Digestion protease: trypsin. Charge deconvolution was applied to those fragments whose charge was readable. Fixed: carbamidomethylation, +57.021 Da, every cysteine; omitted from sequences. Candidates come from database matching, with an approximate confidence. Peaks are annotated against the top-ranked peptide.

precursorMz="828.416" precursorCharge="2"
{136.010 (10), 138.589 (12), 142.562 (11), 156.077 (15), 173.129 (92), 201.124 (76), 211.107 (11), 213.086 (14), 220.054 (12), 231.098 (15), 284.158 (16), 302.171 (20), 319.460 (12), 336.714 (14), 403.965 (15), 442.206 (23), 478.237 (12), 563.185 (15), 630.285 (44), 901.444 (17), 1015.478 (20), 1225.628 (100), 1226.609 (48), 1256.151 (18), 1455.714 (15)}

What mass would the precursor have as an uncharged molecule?
Subtract 1.00728 from the m/z and multiply the result by 2: 1654.817 Da.

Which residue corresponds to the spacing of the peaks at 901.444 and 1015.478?
Peak-to-peak difference 114.034; matches asparagine (N), residue mass 114.043.

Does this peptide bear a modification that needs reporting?
No, nothing to report.

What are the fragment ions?
y1 at 156.077; a2 at 173.129; b2 at 201.124; internal TE-H2O at 213.086; internal TE at 231.098; b3-H2O at 284.158; b3 at 302.171; y4 at 442.206; y6 at 630.285; y9 at 901.444; y10 at 1015.478; y12 at 1225.628; y14 at 1455.714

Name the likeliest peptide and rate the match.
TVTEPLNSLASTSQAH [99%]